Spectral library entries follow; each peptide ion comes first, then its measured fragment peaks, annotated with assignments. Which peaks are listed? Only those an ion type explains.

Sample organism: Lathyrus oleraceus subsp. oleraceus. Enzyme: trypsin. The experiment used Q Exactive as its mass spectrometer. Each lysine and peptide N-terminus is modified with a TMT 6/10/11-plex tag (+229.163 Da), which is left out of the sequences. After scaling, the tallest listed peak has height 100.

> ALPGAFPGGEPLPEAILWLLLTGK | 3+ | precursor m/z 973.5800
120.08 6 F immonium
155.08 6 int PG
159.09 7 W immonium
183.15 10 int LP-CO
199.11 9 int EP-CO
199.18 3 int IL-CO
211.14 8 int LP
212.10 6 int PGG
226.12 3 int PGA
227.10 40 int EP
227.18 3 int IL
230.17 34 intact tag
272.18 7 int LW-CO
273.21 3 a1
298.14 69 int PEA
300.17 11 int LW
301.21 21 b1
341.15 26 int PGGE
376.28 20 y1
386.30 6 a2
411.22 22 int LPEA
413.25 7 int ILW
414.29 47 b2
433.30 82 y2
437.24 8 int EPLP
438.20 14 int PGGEP
508.28 11 int PLPEA
524.31 4 int PEAIL
534.34 61 y3
551.28 12 int PGGEPL
568.37 10 b4
611.41 11 a5
621.36 5 int PLPEAI
639.40 37 b5
647.43 42 y4
710.39 3 int PEAILW
758.48 15 a6
760.51 27 y5
786.47 100 b6
873.60 13 y6
940.55 8 b8
997.56 6 b9
1059.68 10 y7
1098.62 7 a10
1126.61 71 b10
1172.76 3 y8
1223.66 3 b11
1318.72 4 b12-H2O
1336.75 60 b12
Certainty: very high

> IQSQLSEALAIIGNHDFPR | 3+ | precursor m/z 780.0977
110.07 24 H immonium
120.08 14 F immonium
175.12 20 y1
185.13 8 int AL
199.07 12 int SE-H2O
216.10 4 int QS
217.08 13 int SE
230.17 54 intact tag
253.09 7 int HD
272.17 18 y2
288.12 7 int SEA
315.26 10 a1
343.25 20 b1
419.24 45 y3
424.16 14 int GNHD
471.31 37 b2
534.27 8 y4
540.33 11 b3-H2O
558.34 21 b3
658.41 11 a4
668.39 9 b4-H2O
671.33 12 y5
686.40 100 b4
785.37 6 y6
799.49 67 b5
842.39 42 y7
868.51 41 b6-H2O
886.52 28 b6
955.47 34 y8
987.57 5 a7
997.54 20 b7-H2O
1015.56 32 b7
1068.56 23 y9
1086.60 48 b8
1139.60 27 y10
1199.68 7 b9
1252.68 9 y11
1270.72 8 b10
Certainty: very high

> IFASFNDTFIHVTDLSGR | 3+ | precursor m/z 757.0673
110.07 86 H immonium
112.09 5 R-NH3 immonium
120.08 100 F immonium
158.09 14 y1-NH3
175.12 18 y1
201.12 6 int VT
209.14 35 int HV-CO
215.11 8 y2-NH3
217.08 6 int DT
230.08 8 int ND
230.17 63 intact tag
232.14 5 y2
234.12 6 int FN-CO
237.13 24 int HV
251.15 12 int IH
262.12 6 int FN
298.14 6 int VTD-H2O
302.15 12 y3-NH3
315.26 20 a1
316.15 9 int VTD
319.17 8 y3
330.17 5 int TDL
343.25 44 b1
377.14 5 int FND
398.22 4 int FIH
432.26 83 y4
453.21 8 int FASF
462.33 7 a2
490.32 46 b2
533.37 7 a3
547.28 16 y5
561.36 59 b3
620.40 10 a4
630.38 27 b4-H2O
648.33 57 y6
648.39 77 b4
747.40 60 y7
767.46 11 a5
777.45 12 b5-H2O
795.46 34 b5
884.46 68 y8
909.50 16 b6
997.55 18 y9
1024.53 69 b7
1107.57 22 b8-H2O
1125.58 20 b8
1144.61 5 y10
1244.65 10 a9
1272.64 11 b9
Certainty: very high

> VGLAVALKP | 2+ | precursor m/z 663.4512
230.17 100 intact tag
242.15 2 int GLA
301.24 15 a1
329.24 14 b1
386.26 15 b2
471.35 9 a3
473.33 12 y2
499.34 17 b3
542.39 8 a4
570.38 26 b4
586.41 3 y3
641.45 6 a5
657.45 7 y4
669.45 14 b5
712.49 4 a6
740.49 23 b6
853.57 12 b7
1182.83 8 a8
1210.83 14 b8
1325.89 17 parent
Certainty: very high